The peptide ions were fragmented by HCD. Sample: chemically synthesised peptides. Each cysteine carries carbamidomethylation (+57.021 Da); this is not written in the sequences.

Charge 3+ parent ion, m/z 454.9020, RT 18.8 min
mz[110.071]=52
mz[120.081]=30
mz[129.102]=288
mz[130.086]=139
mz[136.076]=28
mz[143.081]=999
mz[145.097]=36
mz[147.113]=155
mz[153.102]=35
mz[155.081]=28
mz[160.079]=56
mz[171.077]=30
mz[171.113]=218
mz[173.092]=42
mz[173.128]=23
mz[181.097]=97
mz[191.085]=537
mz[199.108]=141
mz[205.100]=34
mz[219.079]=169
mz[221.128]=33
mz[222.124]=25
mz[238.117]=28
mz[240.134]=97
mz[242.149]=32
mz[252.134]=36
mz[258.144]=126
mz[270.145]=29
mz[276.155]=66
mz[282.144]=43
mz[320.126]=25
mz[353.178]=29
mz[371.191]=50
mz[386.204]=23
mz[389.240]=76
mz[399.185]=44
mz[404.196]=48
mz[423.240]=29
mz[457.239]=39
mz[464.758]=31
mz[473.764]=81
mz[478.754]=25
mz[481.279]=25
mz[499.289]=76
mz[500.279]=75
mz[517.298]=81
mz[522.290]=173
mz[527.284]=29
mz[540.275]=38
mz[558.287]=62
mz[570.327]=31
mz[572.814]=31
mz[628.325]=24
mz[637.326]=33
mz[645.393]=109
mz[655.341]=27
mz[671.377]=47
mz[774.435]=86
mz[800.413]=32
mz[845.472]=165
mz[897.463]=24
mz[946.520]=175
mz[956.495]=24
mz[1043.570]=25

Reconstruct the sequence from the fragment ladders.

Precursor neutral mass is 1361.684 Da (m/z 454.9020, charge state 3+).

y ladder from the C-terminus, baseline water + proton = 19.018:
y1 147.113: +128.095 = K
y2 276.155: +129.042 = E
y3 389.240: +113.085 = L/I
y4 517.298: +128.058 = Q
y5 645.393: +128.095 = K
y6 774.435: +129.042 = E
y7 845.472: +71.037 = A
y8 946.520: +101.048 = T
y9 1043.570: +97.050 = P
Subtracting the last y ion from MH+: 319.12 = an unread stretch

b ions, from the N-terminus, starting at a proton (1.007):
b2 219.079: +218.072 = a mass that would fit A + M(+15.99), or M + S
b3 320.126: +101.047 = T

Result: [218.072 Da]TPTAEKQLEK, incomplete where a mass is shown. Mass does not tell L from I, so L stands for either.

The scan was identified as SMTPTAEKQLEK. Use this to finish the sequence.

Gap 218.072 -> SM (218.073)
The peptide's calculated mass is 1361.686 Da.

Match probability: 99%
Fragment ions:
147.113: y1
276.155: y2
389.240: y3
517.298: y4
645.393: y5
774.435: y6
845.472: y7
423.240: y7++
946.520: y8
473.764: y8++
1043.570: y9
522.290: y9++
572.814: y10++
219.079: b2
320.126: b3
129.102: y1-H2O
130.086: y1-NH3
258.144: y2-H2O
499.289: y4-H2O
464.758: y8-H2O++
191.085: a2
145.097: int(TA-CO)
155.081: int(TA-H2O)
171.113: int(TP-CO)
173.092: int(TA)
181.097: int(TP-H2O)
199.108: int(TP)
242.149: int(QL)
252.134: int(PTA-H2O)
270.145: int(PTA)
371.191: int(QLE)
386.204: int(EKQ)
399.185: int(PTAE)
457.239: int(AEKQ)
527.284: int(PTAEK)
655.341: int(PTAEKQ)